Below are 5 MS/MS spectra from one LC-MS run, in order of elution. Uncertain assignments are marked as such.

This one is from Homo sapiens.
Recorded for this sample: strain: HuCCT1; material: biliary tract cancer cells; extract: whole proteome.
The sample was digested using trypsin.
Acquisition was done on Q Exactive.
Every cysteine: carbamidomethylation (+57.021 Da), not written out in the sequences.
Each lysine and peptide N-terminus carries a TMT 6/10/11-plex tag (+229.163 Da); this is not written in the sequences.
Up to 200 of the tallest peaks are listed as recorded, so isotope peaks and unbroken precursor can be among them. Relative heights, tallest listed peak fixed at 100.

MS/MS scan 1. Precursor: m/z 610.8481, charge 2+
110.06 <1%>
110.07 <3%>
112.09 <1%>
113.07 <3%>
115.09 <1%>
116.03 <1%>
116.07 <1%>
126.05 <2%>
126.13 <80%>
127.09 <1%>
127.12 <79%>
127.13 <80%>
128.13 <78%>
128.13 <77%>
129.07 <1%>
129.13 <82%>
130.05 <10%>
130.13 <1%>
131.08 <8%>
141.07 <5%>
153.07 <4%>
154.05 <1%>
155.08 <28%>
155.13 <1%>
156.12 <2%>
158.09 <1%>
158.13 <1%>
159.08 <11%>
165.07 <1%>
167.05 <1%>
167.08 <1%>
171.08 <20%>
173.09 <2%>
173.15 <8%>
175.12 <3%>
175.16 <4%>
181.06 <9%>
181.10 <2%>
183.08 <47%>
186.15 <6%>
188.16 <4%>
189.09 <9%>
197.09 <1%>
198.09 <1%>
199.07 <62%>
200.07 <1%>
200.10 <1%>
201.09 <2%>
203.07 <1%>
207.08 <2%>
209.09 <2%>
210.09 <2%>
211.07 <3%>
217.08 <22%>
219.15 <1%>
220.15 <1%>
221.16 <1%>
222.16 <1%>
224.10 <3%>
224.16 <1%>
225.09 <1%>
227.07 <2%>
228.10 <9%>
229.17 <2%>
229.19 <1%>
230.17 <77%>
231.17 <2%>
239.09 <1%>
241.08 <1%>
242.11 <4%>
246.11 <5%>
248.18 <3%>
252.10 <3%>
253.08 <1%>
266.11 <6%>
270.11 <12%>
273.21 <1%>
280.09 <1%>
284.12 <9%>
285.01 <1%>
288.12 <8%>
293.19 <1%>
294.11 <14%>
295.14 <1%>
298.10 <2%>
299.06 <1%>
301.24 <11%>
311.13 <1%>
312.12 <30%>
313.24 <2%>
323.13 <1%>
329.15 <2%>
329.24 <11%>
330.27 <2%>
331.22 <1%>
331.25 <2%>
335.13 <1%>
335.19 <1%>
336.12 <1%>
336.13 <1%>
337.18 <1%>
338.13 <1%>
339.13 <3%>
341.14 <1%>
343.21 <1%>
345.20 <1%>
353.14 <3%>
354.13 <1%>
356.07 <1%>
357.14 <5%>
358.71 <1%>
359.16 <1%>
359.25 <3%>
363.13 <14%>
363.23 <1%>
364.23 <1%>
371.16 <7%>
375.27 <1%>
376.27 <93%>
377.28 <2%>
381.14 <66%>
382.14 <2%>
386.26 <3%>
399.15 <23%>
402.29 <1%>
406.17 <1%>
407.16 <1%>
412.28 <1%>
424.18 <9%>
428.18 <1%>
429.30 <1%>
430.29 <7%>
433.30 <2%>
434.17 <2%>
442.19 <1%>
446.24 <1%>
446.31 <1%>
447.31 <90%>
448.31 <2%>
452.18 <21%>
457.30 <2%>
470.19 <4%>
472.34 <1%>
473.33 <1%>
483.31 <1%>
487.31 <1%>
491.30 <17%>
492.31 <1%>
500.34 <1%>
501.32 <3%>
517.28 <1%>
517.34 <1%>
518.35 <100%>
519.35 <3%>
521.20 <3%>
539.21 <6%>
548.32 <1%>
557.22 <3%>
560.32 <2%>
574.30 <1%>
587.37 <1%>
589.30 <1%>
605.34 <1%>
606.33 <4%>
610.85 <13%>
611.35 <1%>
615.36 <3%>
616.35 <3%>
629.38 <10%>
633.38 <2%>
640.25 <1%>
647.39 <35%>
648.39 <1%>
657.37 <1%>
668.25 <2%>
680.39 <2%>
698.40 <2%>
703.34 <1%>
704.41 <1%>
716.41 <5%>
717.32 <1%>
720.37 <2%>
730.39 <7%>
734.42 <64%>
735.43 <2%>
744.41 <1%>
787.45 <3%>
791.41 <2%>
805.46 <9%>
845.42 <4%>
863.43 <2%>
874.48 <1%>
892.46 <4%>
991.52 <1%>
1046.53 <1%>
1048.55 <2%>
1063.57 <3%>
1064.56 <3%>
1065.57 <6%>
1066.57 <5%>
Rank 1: VTANN[Deamidated]DK (80%)
Fragment matches:
376.27: y1
491.30: y2
606.33: y3
720.37: y4
791.41: y5
892.46: y6
329.24: b1
430.29: b2
501.32: b3
615.36: b4
730.39: b5
845.42: b6
359.25: y1-NH3
589.30: y3-NH3
703.34: y4-NH3
412.28: b2-H2O
483.31: b3-H2O
301.24: a1
402.29: a2
473.33: a3
587.37: a4
610.85: p²⁺
230.17: tag ion
126.13: tag reporter
127.12: tag reporter
127.13: tag reporter
128.13: tag reporter
128.13: tag reporter
129.13: tag reporter
130.13: tag reporter
231.17: tag ion iso1
377.28: y1 iso1
492.31: y2 iso1
611.35: p²⁺ iso1

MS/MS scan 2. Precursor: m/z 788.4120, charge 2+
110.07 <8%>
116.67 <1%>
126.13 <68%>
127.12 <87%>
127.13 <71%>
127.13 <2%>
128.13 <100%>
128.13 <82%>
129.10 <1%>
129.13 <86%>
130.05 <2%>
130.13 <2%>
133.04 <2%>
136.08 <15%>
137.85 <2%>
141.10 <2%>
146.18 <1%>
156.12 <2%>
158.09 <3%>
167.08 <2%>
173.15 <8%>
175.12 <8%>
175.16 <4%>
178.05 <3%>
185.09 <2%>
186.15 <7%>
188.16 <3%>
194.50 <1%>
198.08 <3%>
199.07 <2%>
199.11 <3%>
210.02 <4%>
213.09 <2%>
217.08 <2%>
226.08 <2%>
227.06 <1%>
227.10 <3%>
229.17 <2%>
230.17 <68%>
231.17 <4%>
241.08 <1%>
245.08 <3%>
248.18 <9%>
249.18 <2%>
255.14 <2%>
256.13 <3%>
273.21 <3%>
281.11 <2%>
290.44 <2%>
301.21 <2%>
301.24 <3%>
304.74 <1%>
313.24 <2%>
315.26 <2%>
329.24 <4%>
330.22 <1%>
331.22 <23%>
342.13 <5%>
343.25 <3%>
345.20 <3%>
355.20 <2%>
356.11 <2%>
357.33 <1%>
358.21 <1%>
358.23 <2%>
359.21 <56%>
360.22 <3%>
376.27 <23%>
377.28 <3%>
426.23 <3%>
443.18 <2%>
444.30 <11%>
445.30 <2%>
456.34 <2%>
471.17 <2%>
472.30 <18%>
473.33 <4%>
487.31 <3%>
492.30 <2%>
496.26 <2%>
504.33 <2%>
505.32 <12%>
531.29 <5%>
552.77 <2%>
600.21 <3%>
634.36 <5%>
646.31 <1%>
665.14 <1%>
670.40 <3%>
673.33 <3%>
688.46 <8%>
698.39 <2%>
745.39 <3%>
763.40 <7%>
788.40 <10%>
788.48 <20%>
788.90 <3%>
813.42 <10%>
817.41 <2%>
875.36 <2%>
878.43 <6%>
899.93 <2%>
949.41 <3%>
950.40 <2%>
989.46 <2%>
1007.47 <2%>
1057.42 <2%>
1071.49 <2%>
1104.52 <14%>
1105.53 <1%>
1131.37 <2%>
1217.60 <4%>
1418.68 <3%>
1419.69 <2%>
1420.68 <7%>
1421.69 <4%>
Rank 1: ELPEDEEEK (99%)
PTMs: only the fixed ones
Formula: C62[13C]8H112N12[15N]2O26
Precursor error: +0.8 ppm
Cleavages seen: 8 of 8
Fragment matches:
376.27: y1
505.32: y2
634.36: y3
763.40: y4
878.43: y5
1007.47: y6
1104.52: y7
552.77: y7²⁺
1217.60: y8
359.21: b1
472.30: b2
698.39: b4
813.42: b5
487.31: y2-H2O
745.39: y4-H2O
989.46: y6-H2O
331.22: a1
444.30: a2
670.40: a4
199.11: internal PE-CO
217.08: internal ED-CO
227.06: internal ED-H2O
227.10: internal PE
245.08: internal ED
342.13: internal PED
471.17: internal PEDE
600.21: internal PEDEE
230.17: tag ion
126.13: tag reporter
127.12: tag reporter
127.13: tag reporter
127.13: tag reporter
128.13: tag reporter
128.13: tag reporter
129.13: tag reporter
130.13: tag reporter
231.17: tag ion iso1
360.22: b1 iso1
377.28: y1 iso1
445.30: a2 iso1
1105.53: y7 iso1

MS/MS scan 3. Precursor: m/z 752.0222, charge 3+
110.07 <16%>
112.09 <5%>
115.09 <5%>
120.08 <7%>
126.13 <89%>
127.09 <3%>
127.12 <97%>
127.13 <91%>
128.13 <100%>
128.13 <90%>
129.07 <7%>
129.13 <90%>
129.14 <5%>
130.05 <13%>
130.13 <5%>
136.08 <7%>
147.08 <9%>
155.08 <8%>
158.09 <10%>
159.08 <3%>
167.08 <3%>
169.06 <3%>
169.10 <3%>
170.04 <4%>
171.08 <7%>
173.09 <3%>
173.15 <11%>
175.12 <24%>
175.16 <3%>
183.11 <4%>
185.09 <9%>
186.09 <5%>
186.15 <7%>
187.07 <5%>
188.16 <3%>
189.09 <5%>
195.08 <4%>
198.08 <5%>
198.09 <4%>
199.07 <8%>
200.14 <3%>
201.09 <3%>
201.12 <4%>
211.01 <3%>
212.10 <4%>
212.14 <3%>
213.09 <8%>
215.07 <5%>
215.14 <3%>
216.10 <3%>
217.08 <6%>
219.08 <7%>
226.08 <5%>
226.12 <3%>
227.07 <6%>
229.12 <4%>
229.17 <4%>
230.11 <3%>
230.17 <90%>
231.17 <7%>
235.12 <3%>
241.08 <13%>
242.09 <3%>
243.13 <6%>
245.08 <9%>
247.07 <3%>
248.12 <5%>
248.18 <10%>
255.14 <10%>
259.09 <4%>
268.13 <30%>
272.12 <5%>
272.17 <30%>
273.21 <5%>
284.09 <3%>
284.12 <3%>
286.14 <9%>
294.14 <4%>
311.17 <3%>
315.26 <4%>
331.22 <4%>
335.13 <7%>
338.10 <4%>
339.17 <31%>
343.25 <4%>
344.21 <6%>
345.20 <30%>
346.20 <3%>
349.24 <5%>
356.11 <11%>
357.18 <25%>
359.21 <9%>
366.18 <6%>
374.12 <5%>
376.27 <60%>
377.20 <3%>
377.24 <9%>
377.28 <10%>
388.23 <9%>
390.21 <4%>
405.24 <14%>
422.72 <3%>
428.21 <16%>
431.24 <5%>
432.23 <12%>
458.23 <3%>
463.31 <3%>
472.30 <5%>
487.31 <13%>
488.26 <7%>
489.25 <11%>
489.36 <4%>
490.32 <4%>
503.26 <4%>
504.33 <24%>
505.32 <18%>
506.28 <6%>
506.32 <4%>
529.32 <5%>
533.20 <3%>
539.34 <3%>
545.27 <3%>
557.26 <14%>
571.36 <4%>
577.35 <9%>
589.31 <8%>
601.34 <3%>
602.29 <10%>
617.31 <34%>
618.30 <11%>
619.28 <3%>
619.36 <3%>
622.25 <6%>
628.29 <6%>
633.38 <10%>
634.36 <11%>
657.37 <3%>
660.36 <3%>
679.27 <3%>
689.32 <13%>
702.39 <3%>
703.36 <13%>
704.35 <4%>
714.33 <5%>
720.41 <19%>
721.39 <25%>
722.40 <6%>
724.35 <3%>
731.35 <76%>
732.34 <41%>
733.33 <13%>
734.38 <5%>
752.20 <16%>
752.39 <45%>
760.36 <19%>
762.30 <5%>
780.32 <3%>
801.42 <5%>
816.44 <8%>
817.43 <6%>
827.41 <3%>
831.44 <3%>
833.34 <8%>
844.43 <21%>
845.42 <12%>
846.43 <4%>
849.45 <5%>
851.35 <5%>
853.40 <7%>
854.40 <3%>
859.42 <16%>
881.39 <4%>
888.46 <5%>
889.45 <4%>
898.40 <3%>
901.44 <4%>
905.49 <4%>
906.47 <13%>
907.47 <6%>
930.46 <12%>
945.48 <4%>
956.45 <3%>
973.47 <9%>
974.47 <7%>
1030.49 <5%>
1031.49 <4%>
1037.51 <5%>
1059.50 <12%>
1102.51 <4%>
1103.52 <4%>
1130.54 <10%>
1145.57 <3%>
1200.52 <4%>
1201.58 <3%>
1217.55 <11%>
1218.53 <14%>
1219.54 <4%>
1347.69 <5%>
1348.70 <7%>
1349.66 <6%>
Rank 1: N[Deamidated]SGQNLEEDMGQ[Deamidated]SEQK (60%) or N[Deamidated]SGQNLEEDMGQSEQ[Deamidated]K (20%) or NSGQ[Deamidated]NLEEDMGQ[Deamidated]SEQK (10%)
Fragment matches (top candidate):
376.27: y1
504.33: y2
633.38: y3
720.41: y4
849.45: y5
906.47: y6
1037.51: y7
345.20: b1
432.23: b2
489.25: b3
617.31: b4
731.35: b5
844.43: b6
973.47: b7
1102.51: b8
1217.55: b9
487.31: y2-NH3
702.39: y4-H2O
831.44: y5-H2O
888.46: y6-H2O
889.45: y6-NH3
714.33: b5-NH3
827.41: b6-NH3
956.45: b7-NH3
1200.52: b9-NH3
589.31: a4
703.36: a5
816.44: a6
945.48: a7
339.17: internal NLE-H2O
356.11: internal EED-H2O
357.18: internal NLE
374.12: internal EED
230.17: tag ion
126.13: tag reporter
127.12: tag reporter
127.13: tag reporter
128.13: tag reporter
128.13: tag reporter
129.13: tag reporter
129.14: tag reporter
130.13: tag reporter
231.17: tag ion iso1
346.20: b1 iso1
377.28: y1 iso1
704.35: a5 iso1
907.47: y6 iso1
974.47: b7 iso1
1103.52: b8 iso1

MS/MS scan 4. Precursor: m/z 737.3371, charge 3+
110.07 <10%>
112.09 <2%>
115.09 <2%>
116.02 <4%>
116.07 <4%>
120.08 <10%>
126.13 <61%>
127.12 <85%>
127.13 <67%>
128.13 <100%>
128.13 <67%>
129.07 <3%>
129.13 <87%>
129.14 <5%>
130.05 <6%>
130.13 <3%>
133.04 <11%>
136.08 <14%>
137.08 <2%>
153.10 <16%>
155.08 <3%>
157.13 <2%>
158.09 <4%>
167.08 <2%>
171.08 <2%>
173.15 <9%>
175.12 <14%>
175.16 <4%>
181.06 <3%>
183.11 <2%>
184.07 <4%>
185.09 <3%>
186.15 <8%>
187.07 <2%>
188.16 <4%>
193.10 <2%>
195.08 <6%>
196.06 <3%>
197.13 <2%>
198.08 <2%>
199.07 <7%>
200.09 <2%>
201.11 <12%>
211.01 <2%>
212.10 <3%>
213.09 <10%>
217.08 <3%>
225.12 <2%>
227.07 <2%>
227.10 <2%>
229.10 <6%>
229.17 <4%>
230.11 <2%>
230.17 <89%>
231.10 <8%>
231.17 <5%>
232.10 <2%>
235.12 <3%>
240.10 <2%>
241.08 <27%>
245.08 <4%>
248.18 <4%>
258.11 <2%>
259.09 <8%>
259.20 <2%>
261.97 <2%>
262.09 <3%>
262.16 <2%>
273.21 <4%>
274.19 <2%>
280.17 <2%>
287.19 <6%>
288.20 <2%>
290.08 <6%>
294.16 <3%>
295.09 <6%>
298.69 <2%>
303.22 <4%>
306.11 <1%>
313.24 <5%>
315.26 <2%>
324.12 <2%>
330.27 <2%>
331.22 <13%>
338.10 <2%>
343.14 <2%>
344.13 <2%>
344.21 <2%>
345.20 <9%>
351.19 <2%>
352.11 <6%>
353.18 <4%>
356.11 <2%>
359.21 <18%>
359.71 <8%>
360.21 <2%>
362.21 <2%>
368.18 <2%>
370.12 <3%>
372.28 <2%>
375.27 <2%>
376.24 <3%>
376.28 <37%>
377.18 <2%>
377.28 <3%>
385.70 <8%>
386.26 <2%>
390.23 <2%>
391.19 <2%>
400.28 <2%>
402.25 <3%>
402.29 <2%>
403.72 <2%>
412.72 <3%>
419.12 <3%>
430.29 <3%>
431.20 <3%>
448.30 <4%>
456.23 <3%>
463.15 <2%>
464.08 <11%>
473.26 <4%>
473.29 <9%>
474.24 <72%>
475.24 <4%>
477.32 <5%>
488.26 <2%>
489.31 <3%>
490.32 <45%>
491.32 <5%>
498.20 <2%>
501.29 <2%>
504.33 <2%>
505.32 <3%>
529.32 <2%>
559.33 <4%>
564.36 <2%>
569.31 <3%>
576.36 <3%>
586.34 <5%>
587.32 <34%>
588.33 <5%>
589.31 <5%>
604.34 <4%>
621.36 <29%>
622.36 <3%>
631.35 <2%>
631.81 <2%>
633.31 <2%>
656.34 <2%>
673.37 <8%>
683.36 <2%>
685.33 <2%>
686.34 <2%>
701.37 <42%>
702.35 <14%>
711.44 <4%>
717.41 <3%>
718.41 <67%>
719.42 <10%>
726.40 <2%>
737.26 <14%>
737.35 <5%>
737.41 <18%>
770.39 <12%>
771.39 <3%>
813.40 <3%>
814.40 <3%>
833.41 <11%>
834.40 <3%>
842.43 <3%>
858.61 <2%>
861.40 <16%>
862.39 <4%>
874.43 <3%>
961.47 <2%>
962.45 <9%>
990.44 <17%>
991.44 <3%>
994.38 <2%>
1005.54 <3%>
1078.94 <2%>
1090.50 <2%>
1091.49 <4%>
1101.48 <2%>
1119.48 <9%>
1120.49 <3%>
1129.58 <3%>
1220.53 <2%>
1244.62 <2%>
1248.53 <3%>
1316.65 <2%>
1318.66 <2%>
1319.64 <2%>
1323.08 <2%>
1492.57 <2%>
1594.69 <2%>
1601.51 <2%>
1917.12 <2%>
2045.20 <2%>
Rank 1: EDLNCQ[Deamidated]EEEDPMNK (98%)
PTMs: deamidation on Q6
Formula: C84[13C]8H146N20[15N]2O36S2
Precursor error: -1.2 ppm
Cleavages seen: 12 of 13
Fragment matches:
376.28: y1
490.32: y2
621.36: y3
718.41: y4
359.21: b1
474.24: b2
587.32: b3
701.37: b4
861.40: b5
990.44: b6
1119.48: b7
1248.53: b8
473.29: y2-NH3
456.23: b2-H2O
569.31: b3-H2O
683.36: b4-H2O
1101.48: b7-H2O
331.22: a1
559.33: a3
673.37: a4
833.41: a5
962.45: a6
1091.49: a7
1220.53: a8
185.09: internal DP-CO
201.11: internal PM-CO
213.09: internal DP
217.08: internal ED-CO
227.07: internal ED-H2O
229.10: internal PM
231.10: internal Q[Deamidated]E-CO
241.08: internal Q[Deamidated]E-H2O
245.08: internal ED
259.09: internal Q[Deamidated]E
262.09: internal CQ[Deamidated]-CO
290.08: internal CQ[Deamidated]
343.14: internal PMN
344.13: internal DPM
419.12: internal CQ[Deamidated]E
133.04: immonium C(cam)
230.17: tag ion
126.13: tag reporter
127.12: tag reporter
127.13: tag reporter
128.13: tag reporter
128.13: tag reporter
129.13: tag reporter
129.14: tag reporter
130.13: tag reporter
231.17: tag ion iso1
232.10: internal Q[Deamidated]E-CO iso1
360.21: b1 iso1
377.28: y1 iso1
475.24: b2 iso1
491.32: y2 iso1
588.33: b3 iso1
622.36: y3 iso1
719.42: y4 iso1
991.44: b6 iso1
1120.49: b7 iso1

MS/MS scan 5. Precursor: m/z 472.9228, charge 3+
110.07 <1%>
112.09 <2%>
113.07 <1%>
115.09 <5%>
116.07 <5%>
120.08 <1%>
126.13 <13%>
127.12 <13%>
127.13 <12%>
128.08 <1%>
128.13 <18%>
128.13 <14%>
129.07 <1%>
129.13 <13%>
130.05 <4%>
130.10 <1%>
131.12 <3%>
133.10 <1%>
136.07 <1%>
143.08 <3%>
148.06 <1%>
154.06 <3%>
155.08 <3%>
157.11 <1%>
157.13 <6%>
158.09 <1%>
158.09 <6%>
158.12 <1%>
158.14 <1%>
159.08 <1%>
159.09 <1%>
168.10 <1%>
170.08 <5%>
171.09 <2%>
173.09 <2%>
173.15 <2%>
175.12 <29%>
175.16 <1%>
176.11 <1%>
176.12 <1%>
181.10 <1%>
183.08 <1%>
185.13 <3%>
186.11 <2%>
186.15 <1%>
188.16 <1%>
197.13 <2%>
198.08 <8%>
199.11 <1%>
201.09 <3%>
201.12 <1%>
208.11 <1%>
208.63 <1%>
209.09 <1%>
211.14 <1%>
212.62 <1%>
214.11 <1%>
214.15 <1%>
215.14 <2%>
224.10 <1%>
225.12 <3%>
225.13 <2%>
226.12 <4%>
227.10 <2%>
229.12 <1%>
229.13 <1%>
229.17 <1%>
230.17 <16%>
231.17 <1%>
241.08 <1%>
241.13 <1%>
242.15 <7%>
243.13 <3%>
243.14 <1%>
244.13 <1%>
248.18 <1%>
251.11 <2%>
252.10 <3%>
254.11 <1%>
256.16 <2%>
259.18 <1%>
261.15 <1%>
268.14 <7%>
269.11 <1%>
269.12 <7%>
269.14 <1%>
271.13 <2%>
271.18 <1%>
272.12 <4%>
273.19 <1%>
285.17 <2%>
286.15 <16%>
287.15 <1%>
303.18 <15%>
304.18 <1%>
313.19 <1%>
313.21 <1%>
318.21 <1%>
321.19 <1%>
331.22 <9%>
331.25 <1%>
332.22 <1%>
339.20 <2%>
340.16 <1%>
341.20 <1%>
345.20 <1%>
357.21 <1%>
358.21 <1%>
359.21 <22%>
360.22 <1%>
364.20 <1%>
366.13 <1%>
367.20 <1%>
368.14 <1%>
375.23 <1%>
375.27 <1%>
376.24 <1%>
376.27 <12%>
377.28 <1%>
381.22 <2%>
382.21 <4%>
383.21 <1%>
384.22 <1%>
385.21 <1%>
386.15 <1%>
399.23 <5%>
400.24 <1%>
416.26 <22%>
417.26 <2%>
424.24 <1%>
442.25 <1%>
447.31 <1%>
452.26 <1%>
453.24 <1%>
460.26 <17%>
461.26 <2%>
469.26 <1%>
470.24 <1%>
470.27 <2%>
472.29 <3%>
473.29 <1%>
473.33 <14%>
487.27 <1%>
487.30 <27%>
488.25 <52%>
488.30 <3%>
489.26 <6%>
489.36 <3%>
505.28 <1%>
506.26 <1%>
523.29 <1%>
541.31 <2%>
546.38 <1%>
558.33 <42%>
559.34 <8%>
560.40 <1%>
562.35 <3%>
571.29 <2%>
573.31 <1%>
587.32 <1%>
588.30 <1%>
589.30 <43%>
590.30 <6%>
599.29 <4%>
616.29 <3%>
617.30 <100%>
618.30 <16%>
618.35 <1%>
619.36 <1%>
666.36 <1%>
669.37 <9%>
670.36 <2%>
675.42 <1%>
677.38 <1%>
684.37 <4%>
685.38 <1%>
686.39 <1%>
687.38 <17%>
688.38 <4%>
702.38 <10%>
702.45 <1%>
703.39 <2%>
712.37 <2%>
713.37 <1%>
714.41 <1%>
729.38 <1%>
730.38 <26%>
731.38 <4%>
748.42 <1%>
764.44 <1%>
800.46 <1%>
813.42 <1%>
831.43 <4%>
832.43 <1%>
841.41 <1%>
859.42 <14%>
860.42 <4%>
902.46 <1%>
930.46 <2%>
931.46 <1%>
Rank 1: Q[Deamidated]EELEAALQR (99%)
PTMs: deamidation on Q1
Formula: C57[13C]4H102N15[15N]O22
Precursor error: +0.5 ppm
Cleavages seen: 9 of 9
Fragment matches:
175.12: y1
303.18: y2
416.26: y3
208.63: y3²⁺
487.30: y4
558.33: y5
687.38: y6
800.46: y7
359.21: b1
488.25: b2
617.30: b3
730.38: b4
859.42: b5
930.46: b6
157.11: y1-H2O
158.09: y1-NH3
285.17: y2-H2O
286.15: y2-NH3
399.23: y3-NH3
470.27: y4-NH3
541.31: y5-NH3
669.37: y6-H2O
470.24: b2-H2O
599.29: b3-H2O
712.37: b4-H2O
841.41: b5-H2O
331.22: a1
460.26: a2
589.30: a3
702.38: a4
831.43: a5
902.46: a6
115.09: internal AA-CO
143.08: internal AA
157.13: internal AL-CO
173.09: internal EA-CO
183.08: internal EA-H2O
185.13: internal AL
201.09: internal EA
214.15: internal LQ-CO
215.14: internal EL-CO
225.12: internal EL-H2O
242.15: internal LQ
243.13: internal EL
254.11: internal EAA-H2O
256.16: internal AAL
272.12: internal EAA
313.19: internal ALQ
384.22: internal AALQ
385.21: internal LEAA
112.09: immonium R-NH3
230.17: tag ion
126.13: tag reporter
127.12: tag reporter
127.13: tag reporter
128.13: tag reporter
128.13: tag reporter
129.13: tag reporter
176.12: y1 iso1
231.17: tag ion iso1
287.15: y2-NH3 iso1
304.18: y2 iso1
332.22: a1 iso1
360.22: b1 iso1
400.24: y3-NH3 iso1
417.26: y3 iso1
461.26: a2 iso1
488.30: y4 iso1
489.26: b2 iso1
559.34: y5 iso1
590.30: a3 iso1
618.30: b3 iso1
670.36: y6-H2O iso1
688.38: y6 iso1
703.39: a4 iso1
713.37: b4-H2O iso1
731.38: b4 iso1
832.43: a5 iso1
860.42: b5 iso1
931.46: b6 iso1